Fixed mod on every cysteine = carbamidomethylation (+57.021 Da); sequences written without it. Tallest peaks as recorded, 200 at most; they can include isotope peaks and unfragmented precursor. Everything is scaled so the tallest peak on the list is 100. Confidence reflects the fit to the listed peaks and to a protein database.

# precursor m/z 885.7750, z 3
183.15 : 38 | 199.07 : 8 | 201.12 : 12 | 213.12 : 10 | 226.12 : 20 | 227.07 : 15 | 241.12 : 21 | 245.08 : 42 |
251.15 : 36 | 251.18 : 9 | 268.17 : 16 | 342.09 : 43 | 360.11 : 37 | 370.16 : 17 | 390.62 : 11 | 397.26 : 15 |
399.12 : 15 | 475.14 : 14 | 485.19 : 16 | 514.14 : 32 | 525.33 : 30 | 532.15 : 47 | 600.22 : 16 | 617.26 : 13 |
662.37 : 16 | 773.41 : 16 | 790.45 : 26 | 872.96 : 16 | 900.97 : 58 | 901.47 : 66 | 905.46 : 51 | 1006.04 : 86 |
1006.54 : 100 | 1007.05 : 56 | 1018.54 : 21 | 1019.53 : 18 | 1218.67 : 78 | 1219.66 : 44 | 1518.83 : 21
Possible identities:
1) GDEDDIPLGPQSNVSLLDQHQHLK, probability 90%
PTMs: none
Chemical formula: C113H179N33O41
Calculated monoisotopic mass: 2654.2936 Da
Bonds covered: 9 of 23
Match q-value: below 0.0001
Organism: Homo sapiens
Measured neutral mass: 2654.303 Da
Stretches of unproven order: G1-D5, P7-L8, G9-Q11, S12-V14, S15-L16, D18-Q19, H20-Q21, H22-K24
Interpreted peaks: 397.26 = y(3), 662.37 = y(5), 905.46 = y(7), 1018.54 = y(8), 1218.67 = y(10), 1518.83 = y(13), 900.97 = y(16)^2, 1006.04 = y(18)^2, 532.15 = b(5), 773.41 = y(6)-NH3, 399.12 = b(4)-H2O, 514.14 = b(5)-H2O, 201.12 = int SL, 226.12 = int PQ, 227.07 = int DE-H2O, 245.08 = int DE, 251.15 = int HL, 268.17 = int PLG, 342.09 = int DED-H2O, 360.11 = int DED, 901.47 = y(16)^2 isotope, 1006.54 = y(18)^2 isotope, 1007.05 = y(18)^2 2nd isotope, 1219.66 = y(10) isotope

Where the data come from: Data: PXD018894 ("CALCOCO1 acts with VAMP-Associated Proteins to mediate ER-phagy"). The sample originates from Homo sapiens. Recorded for this sample: strain: Flp-In T-REx HEK293; material: cell lysate; genotype: stable expression of EGFP-CALCOCO1; treatment: bait: EGFP-CALCOCO1; extract: GFP immunoprecipitate. Cleavage enzyme: trypsin. Recorded with HCD fragmentation (instrument: Q Exactive).